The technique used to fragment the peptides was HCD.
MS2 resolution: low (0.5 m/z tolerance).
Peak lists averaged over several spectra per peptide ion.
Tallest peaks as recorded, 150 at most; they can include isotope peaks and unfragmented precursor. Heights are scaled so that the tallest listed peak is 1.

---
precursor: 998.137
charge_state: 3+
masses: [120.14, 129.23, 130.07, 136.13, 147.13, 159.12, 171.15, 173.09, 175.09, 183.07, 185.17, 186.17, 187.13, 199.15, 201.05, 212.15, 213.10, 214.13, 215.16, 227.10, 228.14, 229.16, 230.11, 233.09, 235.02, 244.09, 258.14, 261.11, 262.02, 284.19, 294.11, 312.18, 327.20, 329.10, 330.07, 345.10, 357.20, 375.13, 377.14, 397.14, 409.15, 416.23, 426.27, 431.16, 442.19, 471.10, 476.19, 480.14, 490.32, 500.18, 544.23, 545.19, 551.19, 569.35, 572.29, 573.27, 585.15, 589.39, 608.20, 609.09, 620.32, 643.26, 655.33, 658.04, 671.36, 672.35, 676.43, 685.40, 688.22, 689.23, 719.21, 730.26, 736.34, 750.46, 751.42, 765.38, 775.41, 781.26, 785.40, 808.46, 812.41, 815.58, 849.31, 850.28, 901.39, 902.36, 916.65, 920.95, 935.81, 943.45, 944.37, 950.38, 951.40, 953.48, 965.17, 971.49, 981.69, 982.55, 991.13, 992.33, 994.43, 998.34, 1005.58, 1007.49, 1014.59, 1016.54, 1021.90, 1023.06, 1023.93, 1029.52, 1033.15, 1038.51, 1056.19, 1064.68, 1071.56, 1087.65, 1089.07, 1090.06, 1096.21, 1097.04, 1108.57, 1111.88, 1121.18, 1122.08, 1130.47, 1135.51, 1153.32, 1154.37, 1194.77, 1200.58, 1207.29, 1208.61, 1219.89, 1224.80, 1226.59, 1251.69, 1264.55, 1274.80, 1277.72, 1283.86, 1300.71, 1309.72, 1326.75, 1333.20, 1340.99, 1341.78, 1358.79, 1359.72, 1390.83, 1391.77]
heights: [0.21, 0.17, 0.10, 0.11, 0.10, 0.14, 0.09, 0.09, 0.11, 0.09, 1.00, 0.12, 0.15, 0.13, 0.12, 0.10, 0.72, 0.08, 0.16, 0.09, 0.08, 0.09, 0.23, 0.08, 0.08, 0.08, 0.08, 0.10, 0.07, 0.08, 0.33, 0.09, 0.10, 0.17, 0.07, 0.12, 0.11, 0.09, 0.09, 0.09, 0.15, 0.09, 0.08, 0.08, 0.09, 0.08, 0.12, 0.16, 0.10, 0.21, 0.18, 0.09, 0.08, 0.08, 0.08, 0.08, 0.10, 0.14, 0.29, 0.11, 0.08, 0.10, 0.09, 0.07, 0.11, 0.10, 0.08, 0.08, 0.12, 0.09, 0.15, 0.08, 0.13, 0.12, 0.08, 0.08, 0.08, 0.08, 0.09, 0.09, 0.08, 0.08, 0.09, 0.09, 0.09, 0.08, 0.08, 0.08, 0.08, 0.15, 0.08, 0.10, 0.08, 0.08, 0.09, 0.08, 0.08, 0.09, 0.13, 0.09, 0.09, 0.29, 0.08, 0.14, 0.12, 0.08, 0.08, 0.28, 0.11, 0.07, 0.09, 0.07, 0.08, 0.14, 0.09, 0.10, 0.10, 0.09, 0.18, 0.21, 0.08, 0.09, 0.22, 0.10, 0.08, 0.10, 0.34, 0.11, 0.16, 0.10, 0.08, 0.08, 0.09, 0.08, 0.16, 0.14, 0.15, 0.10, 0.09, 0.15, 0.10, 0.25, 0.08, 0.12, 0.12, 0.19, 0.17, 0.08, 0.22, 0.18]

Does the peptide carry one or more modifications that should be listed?
Yes, report oxidation on M8 and oxidation on M25.

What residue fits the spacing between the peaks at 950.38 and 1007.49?
Observed difference: 57.11. Matching residue: glycine (G). Residue mass: 57.02.

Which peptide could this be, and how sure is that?
1. LVVDNFLM(ox)GWWDHVEQGTLQGAADM(ox)K (0.98)

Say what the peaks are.
120.14 = F immonium, 147.13 = y1, 159.12 = W immonium, 185.17 = a2, 213.10 = b2, 284.19 = a3, 294.11 = y2, 312.18 = b3, 409.15 = y3, 480.14 = y4, 551.19 = y5, 608.20 = y6, 609.09 = y6 iso1, 688.22 = b6, 736.34 = y7, 808.46 = y15^2+, 815.58 = b13^2+, 849.31 = y8, 901.39 = y16^2+, 950.38 = y9, 994.43 = y17^2+, 1005.58 = b9, 1007.49 = y10, 1021.90 = b17^2+, 1023.06 = y18^2+, 1135.51 = y11, 1153.32 = y20^2+, 1226.59 = y21^2+, 1264.55 = y12, 1340.99 = y23^2+ or b24-H2O^2+, 1390.83 = y24^2+